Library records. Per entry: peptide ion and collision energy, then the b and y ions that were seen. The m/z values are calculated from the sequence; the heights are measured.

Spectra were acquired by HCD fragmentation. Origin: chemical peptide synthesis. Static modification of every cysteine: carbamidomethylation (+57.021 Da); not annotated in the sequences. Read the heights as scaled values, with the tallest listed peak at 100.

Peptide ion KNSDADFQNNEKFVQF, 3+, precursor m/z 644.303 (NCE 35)
166.086   100% y1+
223.106   1% b4++
243.145   6% b2+
294.145   12% y2+
330.177   3% b3+
389.672   2% b7++
393.213   1% y3+
445.204   10% b4+
516.241   11% b5+
567.744   2% b10++
631.268   57% b6+
632.265   17% b11++
668.377   3% y5+
696.313   2% b12++
769.847   12% b13++
778.337   14% b7+
819.381   5% b14++
906.395   6% b8+
911.462   2% y7+
1020.438   2% b9+
1025.505   2% y8+
1134.481   2% b10+
1263.524   6% b11+

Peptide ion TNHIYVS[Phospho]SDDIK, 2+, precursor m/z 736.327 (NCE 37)
147.113   52% y1+
216.098   5% b2+
260.197   34% y2+
353.157   100% b3+
375.224   10% y3+
466.241   21% b4+
490.251   4% y4+
577.283   7% y5+
629.304   9% b5+
728.373   5% b6+

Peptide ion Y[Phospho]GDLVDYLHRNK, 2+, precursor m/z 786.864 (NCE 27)
147.113   3% y1+
261.156   16% y2+
301.058   34% b2+
415.735   2% y6++
416.085   32% b3+
417.257   37% y3+
473.249   5% y7++
522.783   14% y8++
529.169   39% b4+
554.316   58% y4+
579.325   93% y9++
628.238   29% b5+
636.838   25% y10++
656.790   4% b10++
665.349   10% y11++
667.400   36% y5+
713.811   32% b11++
743.265   34% b6+
830.463   87% y6+
906.328   13% b7+
945.490   100% y7+
1019.412   9% b8+
1044.558   33% y8+
1156.471   21% b9+
1312.572   11% b10+
1426.615   2% b11+

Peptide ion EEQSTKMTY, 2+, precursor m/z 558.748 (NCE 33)
182.081   100% y1+
259.092   20% b2+
283.129   50% y2+
387.151   6% b3+
414.169   6% y3+
429.705   3% y7++
542.264   28% y4+
643.312   23% y5+
703.326   3% b6+
730.344   55% y6+
834.366   13% b7+
858.403   16% y7+
935.414   8% b8+